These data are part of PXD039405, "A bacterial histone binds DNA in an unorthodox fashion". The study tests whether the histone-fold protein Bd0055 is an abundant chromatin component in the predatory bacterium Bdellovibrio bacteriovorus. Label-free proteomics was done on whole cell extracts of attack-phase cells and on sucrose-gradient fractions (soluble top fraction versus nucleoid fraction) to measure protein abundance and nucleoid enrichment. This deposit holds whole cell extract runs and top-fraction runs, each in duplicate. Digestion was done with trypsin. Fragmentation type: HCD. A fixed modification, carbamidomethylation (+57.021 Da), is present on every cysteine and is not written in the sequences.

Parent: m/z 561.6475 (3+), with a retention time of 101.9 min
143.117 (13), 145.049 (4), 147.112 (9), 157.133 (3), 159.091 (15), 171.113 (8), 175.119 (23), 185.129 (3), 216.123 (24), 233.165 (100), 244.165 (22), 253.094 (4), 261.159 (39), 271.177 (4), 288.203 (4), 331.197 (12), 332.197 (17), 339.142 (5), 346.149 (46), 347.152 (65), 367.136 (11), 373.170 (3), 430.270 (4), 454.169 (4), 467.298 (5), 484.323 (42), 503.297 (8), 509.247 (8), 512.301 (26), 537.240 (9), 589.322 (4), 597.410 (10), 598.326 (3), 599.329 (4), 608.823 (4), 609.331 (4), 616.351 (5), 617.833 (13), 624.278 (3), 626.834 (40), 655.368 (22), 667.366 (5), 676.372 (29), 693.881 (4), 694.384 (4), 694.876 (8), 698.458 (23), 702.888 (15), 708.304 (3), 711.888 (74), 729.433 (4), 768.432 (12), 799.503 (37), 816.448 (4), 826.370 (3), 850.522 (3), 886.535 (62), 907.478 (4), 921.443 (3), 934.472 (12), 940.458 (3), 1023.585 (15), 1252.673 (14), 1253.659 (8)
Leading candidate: FLAVGGDHSTTLPVLR (99%)
Modified residues: none
Calculated mass: 1681.9152 Da
Intensity explained: 66%
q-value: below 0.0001
Neutral mass: 1681.921 Da
Residues the ladder does not order: G6-D7, P13-V14
Interpreted peaks:
int(AV-CO) 143.117
int(LA-CO) 157.133
int(AV) 171.113
y1 175.119
int(LA) 185.129
a2 233.165
int(DH) 253.094
b2 261.159
y2-NH3 271.177
y2 288.203
b3 332.197
int(GGDH) 367.136
y4-NH3 467.298
y4 484.323
y9-H2O++ 503.297
y9++ 512.301
y11-H2O++ 589.322
y5 597.410
y11++ 598.326
y12-H2O++ 617.833
y12++ 626.834
y13-H2O++ 667.366
y13++ 676.372
y6 698.458
y14-H2O++ 702.888
y14++ 711.888
y15++ 768.432
y7 799.503
y8 886.535
y9 1023.585
y12 1252.673